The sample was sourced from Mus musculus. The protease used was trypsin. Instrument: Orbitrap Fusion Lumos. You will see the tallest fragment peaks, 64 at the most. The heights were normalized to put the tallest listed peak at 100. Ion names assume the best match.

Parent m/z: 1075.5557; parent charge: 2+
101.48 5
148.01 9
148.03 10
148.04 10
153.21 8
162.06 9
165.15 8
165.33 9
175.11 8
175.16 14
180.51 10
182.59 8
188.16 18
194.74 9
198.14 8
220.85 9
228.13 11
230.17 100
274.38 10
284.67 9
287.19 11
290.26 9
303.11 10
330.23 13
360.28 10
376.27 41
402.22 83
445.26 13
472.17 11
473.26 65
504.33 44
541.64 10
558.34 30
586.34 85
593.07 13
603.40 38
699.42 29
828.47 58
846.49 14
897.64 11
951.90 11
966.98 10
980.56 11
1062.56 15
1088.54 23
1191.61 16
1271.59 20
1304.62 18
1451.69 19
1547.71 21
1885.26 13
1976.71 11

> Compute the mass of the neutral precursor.
It is 2149.097 Da, since (m/z − 1.00728) × 2 gives that value.

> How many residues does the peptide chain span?
15 amino acid residues.

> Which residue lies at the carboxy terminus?
K, lysine.

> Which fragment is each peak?
376.27 -> y1; 504.33 -> y2; 603.40 -> y3; 846.49 -> y5; 1062.56 -> y7; 1191.61 -> y8; 1451.69 -> y10; 287.19 -> b1; 402.22 -> b2; 473.26 -> b3; 586.34 -> b4; 699.42 -> b5; 828.47 -> b6; 1088.54 -> b8; 1304.62 -> b10; 1547.71 -> b12; 445.26 -> a3; 558.34 -> a4; 228.13 -> internal VQ; 230.17 -> tag ion

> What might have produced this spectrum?
  (tmt)-GDALIEMESEQDVQK(tmt) (confident, 99%)

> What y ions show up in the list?
y1, y2, y3, y5, y7, y8 and y10.

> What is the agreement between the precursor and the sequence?
Using the theoretical m/z of 1075.5562, one obtains an error of -0.5 ppm.

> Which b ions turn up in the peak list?
b1, b2, b3, b4, b5, b6, b8, b10 and b12.

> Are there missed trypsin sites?
No site was missed.